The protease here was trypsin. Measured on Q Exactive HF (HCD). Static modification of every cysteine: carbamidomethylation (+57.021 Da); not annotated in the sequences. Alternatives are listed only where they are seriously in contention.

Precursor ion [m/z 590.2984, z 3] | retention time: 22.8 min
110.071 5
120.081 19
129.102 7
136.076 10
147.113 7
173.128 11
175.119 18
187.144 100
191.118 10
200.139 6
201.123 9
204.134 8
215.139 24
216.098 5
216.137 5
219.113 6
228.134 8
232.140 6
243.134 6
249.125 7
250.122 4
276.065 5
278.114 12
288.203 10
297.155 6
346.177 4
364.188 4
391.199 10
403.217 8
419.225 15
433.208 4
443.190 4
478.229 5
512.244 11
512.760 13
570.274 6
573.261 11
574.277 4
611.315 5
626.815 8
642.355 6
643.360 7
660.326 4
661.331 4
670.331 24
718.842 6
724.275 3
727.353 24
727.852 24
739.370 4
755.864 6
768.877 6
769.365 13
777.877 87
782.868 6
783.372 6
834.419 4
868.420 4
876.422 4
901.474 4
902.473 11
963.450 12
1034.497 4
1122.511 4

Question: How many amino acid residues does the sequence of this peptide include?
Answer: 15 residues long.

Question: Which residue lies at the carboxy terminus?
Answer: Arginine, symbol R.

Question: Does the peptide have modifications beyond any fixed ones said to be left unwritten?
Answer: None to report.

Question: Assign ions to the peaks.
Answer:
* 175.119 = y_1
* 512.244 = y_4
* 611.315 = y_5
* 739.370 = y_6
* 868.420 = y_7
* 512.760 = y_8^2+
* 570.274 = y_9^2+
* 626.815 = y_10^2+
* 670.331 = y_11^2+
* 727.353 = y_12^2+
* 777.877 = y_13^2+
* 834.419 = y_14^2+
* 215.139 = b_2
* 901.474 = b_8
* 297.155 = y_5-H2O^2+
* 1122.511 = y_9-NH3
* 661.331 = y_11-H2O^2+
* 718.842 = y_12-NH3^2+
* 768.877 = y_13-H2O^2+
* 769.365 = y_13-NH3^2+
* 187.144 = a_2
* 173.128 = int SL-CO
* 200.139 = int QV-CO
* 201.123 = int SL
* 216.098 = int TN
* 228.134 = int QV
* 136.076 = Imm-Y
* 727.852 = y_12^2+ isotope

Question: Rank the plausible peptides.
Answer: TLTNSLDREQVSSYR - 99%

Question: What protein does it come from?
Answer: Desmoglein 3 (DSG3, E1BM91), residues 219 to 233.

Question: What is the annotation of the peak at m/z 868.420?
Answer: The annotation at m/z 868.420 is y_7, which stands for the last 7 residues (EQVSSYR), charge 1+.